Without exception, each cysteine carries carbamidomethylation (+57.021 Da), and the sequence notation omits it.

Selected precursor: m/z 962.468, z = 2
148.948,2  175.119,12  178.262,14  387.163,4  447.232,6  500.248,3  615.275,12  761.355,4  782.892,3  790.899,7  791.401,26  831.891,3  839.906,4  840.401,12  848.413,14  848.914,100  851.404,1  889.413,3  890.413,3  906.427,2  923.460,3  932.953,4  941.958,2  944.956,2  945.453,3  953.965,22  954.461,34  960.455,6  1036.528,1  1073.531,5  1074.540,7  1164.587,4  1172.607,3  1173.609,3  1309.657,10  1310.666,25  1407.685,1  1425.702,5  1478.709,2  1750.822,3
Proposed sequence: LDDRDHVIAQGQENSAR
Posterior probability: 99%
Modified residues: none | Elemental formula: C77H126N28O30 | Calculated monoisotopic mass: 1922.9195 Da | Share of listed intensity explained: 26% | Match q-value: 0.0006 | Protein: Plasmid partitioning protein RepBb (repBb, Q2K287) | Location: 151-167 | Taxon: Rhizobium etli | Neutral mass: 1922.921 Da | Residues whose order the peaks leave open: L1-D2, G11-E13, N14-A16
Peaks accounted for:
mz,ion
175.119,y1
387.163,internal-DDR
447.232,y4
500.248,b4
615.275,b5
761.355,y7
790.899,y14^2
848.413,y15^2
851.404,b7
889.413,y8
960.455,y9
1073.531,y10
1074.540,y10 M+1
1172.607,y11
1173.609,y11 M+1
1309.657,y12

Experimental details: Sample source (organism): Rhizobium etli CFN 42. Conditions of this sample: strain: CFN42; material: free-living cells; setting: free-living culture; time: 6 h growth; medium: minimal medium with ammonium chloride and succinate. The sample was digested using trypsin. Instrument and fragmentation method: LTQ, HCD.